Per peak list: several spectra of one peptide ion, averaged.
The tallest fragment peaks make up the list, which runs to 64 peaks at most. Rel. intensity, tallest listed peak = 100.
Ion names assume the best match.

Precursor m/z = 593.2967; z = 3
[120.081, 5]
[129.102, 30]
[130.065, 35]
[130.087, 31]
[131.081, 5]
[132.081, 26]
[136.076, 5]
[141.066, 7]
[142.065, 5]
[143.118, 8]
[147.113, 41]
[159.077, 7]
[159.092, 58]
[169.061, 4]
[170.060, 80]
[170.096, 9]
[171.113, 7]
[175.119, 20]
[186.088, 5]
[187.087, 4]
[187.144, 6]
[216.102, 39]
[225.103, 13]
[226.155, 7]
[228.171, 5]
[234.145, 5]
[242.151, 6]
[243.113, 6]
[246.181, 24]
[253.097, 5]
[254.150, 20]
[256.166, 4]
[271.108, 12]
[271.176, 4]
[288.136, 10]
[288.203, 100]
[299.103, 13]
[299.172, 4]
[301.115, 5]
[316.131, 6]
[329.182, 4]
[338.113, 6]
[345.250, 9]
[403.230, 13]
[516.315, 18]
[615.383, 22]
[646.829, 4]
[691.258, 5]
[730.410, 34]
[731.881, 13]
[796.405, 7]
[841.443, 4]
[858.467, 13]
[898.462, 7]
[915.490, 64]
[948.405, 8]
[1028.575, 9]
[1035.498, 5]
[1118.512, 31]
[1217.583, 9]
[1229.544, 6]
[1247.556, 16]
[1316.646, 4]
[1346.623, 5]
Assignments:
y1: 147.113
y2: 246.181
y3: 345.250
y9: 1035.498
y11^2: 646.829
y13^2: 731.881
y14^2: 796.405
b2: 316.131
y1-H2O: 129.102
y1-NH3: 130.087
y2-H2O: 228.171
a2: 288.136
internal-PYS[+27.9949]AED: 691.258
Imm-Y: 136.076
Imm-W: 159.092
Best candidate: WEGITRPYS[+27.9949]AEDVVK [95%]; WEGIT[+27.9949]RPYSAEDVVK [5%]
These differ only in where the modification sits.
PTMs: formylation on S9 | Formula: C80H120N20O26 | Theoretical neutral mass: 1776.8683 Da | Share of listed intensity explained: 25% | Backbone bonds with an ion: 7 of 14 | Organism: Escherichia coli

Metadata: Sample origin: Escherichia coli. Dissociation method: HCD.